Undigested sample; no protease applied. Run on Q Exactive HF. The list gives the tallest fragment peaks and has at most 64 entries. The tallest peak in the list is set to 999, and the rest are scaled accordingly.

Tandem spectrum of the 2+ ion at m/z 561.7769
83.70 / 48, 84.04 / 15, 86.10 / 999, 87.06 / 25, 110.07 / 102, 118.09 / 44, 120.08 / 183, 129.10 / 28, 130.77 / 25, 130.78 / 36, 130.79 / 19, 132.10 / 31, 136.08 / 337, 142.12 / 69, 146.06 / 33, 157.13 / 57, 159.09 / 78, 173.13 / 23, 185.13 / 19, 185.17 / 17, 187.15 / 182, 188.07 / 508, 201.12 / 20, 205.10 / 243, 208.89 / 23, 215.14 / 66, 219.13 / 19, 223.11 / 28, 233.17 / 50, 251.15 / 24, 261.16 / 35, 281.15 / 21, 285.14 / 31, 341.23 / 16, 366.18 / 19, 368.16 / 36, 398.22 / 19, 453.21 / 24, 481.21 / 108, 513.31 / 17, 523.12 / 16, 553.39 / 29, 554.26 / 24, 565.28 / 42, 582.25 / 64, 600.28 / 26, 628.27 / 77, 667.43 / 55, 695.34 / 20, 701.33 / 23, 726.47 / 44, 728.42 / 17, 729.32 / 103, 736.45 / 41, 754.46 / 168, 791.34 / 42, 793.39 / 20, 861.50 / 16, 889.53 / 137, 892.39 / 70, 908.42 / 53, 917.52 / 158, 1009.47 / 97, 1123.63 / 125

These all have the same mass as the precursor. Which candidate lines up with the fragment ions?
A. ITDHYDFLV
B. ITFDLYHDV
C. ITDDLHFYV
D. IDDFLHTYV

Candidate C, ITDDLHFYV.

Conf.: 0.99
Labelled peaks: immonium L/I (86.10), immonium H (110.07), y1 (118.09), immonium F (120.08), immonium Y (136.08), a2 (187.15), b2 (215.14), internal-LH (251.15), y2 (281.15), internal-HF (285.14), internal-DLH (366.18), internal-LHF (398.22), internal-DDLH (481.21), y4 (565.28), b6 (695.34), y6 (793.39), y7 (908.42), y8 (1009.47)